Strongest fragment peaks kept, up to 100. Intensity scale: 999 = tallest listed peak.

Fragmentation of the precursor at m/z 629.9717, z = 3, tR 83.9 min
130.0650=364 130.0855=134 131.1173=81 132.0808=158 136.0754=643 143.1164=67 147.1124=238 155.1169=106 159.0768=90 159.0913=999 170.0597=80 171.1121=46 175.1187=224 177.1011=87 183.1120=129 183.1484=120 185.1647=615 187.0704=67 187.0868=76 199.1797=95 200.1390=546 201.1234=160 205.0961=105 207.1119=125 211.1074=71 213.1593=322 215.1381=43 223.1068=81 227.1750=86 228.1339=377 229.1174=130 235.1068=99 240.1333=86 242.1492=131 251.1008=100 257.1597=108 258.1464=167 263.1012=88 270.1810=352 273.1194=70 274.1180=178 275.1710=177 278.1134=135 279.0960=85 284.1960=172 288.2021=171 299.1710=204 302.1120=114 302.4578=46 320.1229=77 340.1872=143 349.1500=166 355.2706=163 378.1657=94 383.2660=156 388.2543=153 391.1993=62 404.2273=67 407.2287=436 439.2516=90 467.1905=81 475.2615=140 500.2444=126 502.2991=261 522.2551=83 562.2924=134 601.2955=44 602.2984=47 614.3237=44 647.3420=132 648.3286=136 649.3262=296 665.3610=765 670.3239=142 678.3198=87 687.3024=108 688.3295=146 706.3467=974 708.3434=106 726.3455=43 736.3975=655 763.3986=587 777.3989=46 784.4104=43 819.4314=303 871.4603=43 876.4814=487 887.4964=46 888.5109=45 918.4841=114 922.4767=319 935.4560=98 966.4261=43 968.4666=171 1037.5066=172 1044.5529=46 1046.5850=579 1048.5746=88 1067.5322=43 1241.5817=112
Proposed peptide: NLANSFGFDWAYNLQK (confidence 0.99)
Modified residues: none
Chemical formula: C88H122N22O25
Theoretical neutral mass: 1886.8951 Da
Intensity explained: 38%
Backbone bonds with an ion: 12 of 15
Protein match: Apolipophorins (100120378, A0A7M7G5E8)
Taxon: Nasonia vitripennis
Neutral mass: 1886.893 Da
Order not fixed by the main ion series: N1-L2, N4-S5, G7-F8
Ion assignments:
imm W 159.0913
y5 665.3610
y6 736.3975
imm Y 136.0754
a2 200.1390
b2 228.1339
y7 922.4767
y4 502.2991
y1 147.1124
b3 299.1710
y2 275.1710
y8 1037.5066
y2-NH3 258.1464
int. NSF 349.1500
y3 388.2543
y5-NH3 648.3286
y1-NH3 130.0855
b5 500.2444
y10 1241.5817
y2-H2O 257.1597
b7-NH3 687.3024
int. FGFD 467.1905
int. GFD 320.1229
b2-NH3 211.1074
int. ANS 273.1194
int. YNL 391.1993
b9 966.4261

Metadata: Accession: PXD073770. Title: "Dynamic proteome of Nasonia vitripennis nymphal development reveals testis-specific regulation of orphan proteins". Taxonomy: Nasonia vitripennis. Digestion: trypsin. The mass spectrometer was Q Exactive HF.